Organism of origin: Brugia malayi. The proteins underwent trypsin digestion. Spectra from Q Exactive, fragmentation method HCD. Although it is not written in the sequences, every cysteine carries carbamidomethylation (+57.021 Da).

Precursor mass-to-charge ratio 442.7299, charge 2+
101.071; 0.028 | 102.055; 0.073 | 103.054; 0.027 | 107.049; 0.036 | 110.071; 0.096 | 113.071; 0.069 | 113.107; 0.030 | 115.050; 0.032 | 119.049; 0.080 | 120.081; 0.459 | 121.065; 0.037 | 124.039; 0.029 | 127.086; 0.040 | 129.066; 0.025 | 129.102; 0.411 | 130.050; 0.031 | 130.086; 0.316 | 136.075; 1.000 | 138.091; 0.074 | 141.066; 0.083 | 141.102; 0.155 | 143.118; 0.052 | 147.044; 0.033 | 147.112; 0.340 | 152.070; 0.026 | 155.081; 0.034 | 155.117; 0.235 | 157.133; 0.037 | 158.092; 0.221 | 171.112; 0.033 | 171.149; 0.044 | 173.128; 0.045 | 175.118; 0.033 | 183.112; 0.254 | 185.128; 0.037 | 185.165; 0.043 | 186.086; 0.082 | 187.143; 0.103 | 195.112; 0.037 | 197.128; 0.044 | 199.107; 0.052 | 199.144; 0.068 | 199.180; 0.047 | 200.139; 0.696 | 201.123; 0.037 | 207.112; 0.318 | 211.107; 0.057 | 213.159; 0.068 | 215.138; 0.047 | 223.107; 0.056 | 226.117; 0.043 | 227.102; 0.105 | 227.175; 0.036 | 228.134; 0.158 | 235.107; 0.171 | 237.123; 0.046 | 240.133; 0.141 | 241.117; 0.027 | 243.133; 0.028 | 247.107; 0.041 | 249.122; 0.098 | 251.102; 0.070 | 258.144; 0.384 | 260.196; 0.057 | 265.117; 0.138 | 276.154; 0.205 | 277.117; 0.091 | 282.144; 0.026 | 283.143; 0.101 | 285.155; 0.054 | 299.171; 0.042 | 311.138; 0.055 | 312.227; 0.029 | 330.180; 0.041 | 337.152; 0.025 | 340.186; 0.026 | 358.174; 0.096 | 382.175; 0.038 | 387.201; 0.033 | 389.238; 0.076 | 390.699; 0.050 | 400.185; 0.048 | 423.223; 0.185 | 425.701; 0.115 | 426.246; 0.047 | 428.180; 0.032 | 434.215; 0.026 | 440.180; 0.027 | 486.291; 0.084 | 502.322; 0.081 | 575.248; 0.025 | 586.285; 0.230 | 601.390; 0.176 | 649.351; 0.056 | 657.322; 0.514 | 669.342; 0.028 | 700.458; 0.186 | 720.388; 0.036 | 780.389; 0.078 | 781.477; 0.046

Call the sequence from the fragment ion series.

The uncharged mass of the precursor at m/z 442.7299 (2+) is 883.445 Da.

y series, read from the C-terminus, starting from water plus a proton (19.018):
y1 147.112: +128.094 = K
y2 276.154: +129.042 = E
y3 423.223: +147.069 = F
y4 586.285: +163.062 = Y
y5 657.322: +71.037 = A
The gap from the last y ion to the whole peptide (MH+) is 227.13, which corresponds to tentatively A + R, or L/I + N, or Q + V, order unknown

Reading from the N-terminal end, the b series starts at a proton (1.007):
b2 228.134: +227.127 = tentatively A + R, or L/I + N, or Q + V, order unknown
b3 299.171: +71.037 = A

Partial sequence: (227.127 Da)AYFEK.

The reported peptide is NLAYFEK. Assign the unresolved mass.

The gap of 227.127 is NL, calculated 227.127.
Calculated mass 883.444 Da; observed 883.445 Da.

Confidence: 0.99
Peak assignments: 102.06 imm. E | 120.08 imm. F | 129.10 y1-H2O | 130.09 y1-NH3 | 136.08 imm. Y | 147.11 y1 | 157.13 internal-LA-CO | 185.13 internal-LA | 200.14 a2 | 207.11 internal-AY-CO | 211.11 b2-NH3 | 228.13 b2 | 235.11 internal-AY | 249.12 internal-FE-CO | 258.14 y2-H2O | 276.15 y2 | 277.12 internal-FE | 282.14 b3-NH3 | 283.14 internal-YF-CO | 299.17 b3 | 311.14 internal-YF | 382.18 internal-AYF | 423.22 y3 | 434.22 prec-NH3^2 | 440.18 internal-YFE | 586.29 y4 | 657.32 y5
Probable co-eluting peptide: NAVVLLEK (2+, m/z 443.27): 186.09 b2 | 285.16 b3 | 389.24 y3 | 502.32 y4 | 601.39 y5 | 700.46 y6